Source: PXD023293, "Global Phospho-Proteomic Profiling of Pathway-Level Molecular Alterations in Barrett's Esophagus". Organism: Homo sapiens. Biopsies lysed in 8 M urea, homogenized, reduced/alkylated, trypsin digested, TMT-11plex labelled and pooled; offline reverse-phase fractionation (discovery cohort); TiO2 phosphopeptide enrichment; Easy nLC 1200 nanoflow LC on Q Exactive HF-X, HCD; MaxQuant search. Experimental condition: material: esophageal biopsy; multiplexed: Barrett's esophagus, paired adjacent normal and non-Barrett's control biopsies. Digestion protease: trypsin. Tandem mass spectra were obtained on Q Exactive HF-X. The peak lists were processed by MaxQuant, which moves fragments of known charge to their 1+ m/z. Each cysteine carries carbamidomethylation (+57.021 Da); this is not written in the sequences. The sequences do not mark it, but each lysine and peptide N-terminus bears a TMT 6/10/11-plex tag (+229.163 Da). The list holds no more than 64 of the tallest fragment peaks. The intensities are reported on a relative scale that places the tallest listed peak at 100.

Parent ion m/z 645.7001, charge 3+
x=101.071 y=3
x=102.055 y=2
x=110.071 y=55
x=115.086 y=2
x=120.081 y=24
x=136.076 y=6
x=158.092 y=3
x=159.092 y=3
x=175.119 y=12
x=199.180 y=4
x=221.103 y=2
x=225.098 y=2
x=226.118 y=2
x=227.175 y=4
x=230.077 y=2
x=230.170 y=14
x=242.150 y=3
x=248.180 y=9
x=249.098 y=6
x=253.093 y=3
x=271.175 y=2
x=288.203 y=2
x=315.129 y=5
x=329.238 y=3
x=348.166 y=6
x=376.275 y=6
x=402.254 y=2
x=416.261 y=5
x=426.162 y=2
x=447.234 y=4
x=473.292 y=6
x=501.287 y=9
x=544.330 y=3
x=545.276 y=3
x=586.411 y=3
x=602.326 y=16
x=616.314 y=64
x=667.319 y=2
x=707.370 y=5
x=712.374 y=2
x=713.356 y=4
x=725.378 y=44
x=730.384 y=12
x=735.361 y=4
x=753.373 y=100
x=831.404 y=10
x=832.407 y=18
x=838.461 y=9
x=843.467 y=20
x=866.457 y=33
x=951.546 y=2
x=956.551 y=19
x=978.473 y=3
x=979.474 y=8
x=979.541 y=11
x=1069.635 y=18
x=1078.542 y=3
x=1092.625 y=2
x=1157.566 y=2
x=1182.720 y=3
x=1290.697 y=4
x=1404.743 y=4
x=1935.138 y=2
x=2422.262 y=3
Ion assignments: y1 175.119, y2 288.203, y3 416.261, y5 602.326, y6 730.384, y7 843.467, y8 956.551, y9 1069.635, y10 1182.720, b1 329.238, b3 501.287, b4 616.314, b5 753.373, b6 866.457, b7 979.541, b8 1092.625, y1-NH3 158.092, y2-NH3 271.175, y6-H2O 712.374, y6-NH3 713.356, b5-H2O 735.361, a3 473.292, a5 725.378, a6 838.461, a7 951.546, int. LL-CO 199.180, int. DH-CO 225.098, int. LL 227.175, int. LQ 242.150, int. DH 253.093, int. QGE 315.129, imm. Q 101.071, imm. E 102.055, imm. H 110.071, whole tag 230.170
Candidate: VGDDHLLLLQGEQLR (confidence 0.99)
Mods: only the fixed ones
Formula: C82[13C]4H144N23[15N]O26
Calculated mass: 1934.0788 Da
Precursor error: -0.2 ppm
Intensity explained: 77%
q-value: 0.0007
Protein: Kallikrein-10 (KLK10, O43240)
Precursor neutral mass: 1934.078 Da
Residues whose order the peaks leave open: G2-D3, G11-E12